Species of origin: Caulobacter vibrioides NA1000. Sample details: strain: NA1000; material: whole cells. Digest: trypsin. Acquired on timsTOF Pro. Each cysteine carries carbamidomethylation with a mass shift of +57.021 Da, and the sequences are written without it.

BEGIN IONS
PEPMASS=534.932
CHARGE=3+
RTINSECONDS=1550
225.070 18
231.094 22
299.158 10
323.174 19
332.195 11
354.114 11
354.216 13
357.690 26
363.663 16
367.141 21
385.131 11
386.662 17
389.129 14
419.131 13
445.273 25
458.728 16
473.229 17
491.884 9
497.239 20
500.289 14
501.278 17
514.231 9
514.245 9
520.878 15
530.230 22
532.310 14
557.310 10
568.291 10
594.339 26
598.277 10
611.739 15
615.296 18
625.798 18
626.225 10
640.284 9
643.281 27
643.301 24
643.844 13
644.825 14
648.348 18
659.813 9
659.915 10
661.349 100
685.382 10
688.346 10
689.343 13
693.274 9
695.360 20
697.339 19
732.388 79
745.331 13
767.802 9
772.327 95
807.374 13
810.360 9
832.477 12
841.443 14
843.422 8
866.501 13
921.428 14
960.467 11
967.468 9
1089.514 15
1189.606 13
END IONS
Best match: KAGPCEEVASELNAK (firm, 99%)
Modifications: only the fixed ones
Elemental formula: C66H111N19O25S
Monoisotopic mass: 1601.7719 Da
Backbone bonds with an ion: 8 of 14
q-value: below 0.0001
From protein: D-xylose 1-dehydrogenase (CCNA_03172, A0A0H3CCJ8)
Taxon: Caulobacter vibrioides
Measured neutral mass: 1601.774 Da
Order taken from the database: K1-P4, S10-E11, N13-K15
What each peak is: {"661.35": "y6", "772.33": "b7", "732.39": "y7", "643.28": "b6", "357.69": "y7-H2O 2+", "445.27": "y4", "386.66": "b7 2+", "354.22": "b4", "332.20": "y3", "514.25": "b5"}